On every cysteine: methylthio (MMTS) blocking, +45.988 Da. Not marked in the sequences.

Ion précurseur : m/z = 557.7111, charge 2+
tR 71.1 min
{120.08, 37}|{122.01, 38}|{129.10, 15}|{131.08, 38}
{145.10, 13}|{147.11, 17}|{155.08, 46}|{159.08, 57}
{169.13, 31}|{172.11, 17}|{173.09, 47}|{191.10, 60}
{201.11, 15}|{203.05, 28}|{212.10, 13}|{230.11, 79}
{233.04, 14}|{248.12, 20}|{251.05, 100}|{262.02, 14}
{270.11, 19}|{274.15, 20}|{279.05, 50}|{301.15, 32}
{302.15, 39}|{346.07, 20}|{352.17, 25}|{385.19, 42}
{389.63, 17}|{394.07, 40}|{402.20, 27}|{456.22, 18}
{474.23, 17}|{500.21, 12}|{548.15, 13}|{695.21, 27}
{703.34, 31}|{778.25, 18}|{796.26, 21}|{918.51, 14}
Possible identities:
- CEDPGFTAGTA - 99%
Elemental formula: C45H67N11O18S2; Calculated monoisotopic mass: 1113.4107 Da; Precursor error: -2.7 ppm; Bonds covered: 7 of 10; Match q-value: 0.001; Species: Marchantia polymorpha; Cleavage: one end was not made by the enzyme; Residues whose order the peaks leave open: C1-E2, P4-G5, T10-A11
Peak identities: {"191.10": "y2", "248.12": "y3", "279.05": "b2", "394.07": "b3", "548.15": "b5", "695.21": "b6", "796.26": "b7", "173.09": "y2-H2O", "230.11": "y3-H2O", "301.15": "y4-H2O", "402.20": "y5-H2O", "703.34": "y8-H2O", "778.25": "b7-H2O", "122.01": "a1", "251.05": "a2", "131.08": "int(GT-CO)", "155.08": "int(PG)", "159.08": "int(GT)", "270.11": "int(DPG)", "302.15": "int(PGF)", "474.23": "int(PGFTA)", "120.08": "F immonium"}

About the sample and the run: Organism: Marchantia polymorpha. Digestion was done with trypsin. Instrument and fragmentation method: Orbitrap Exploris 480, HCD.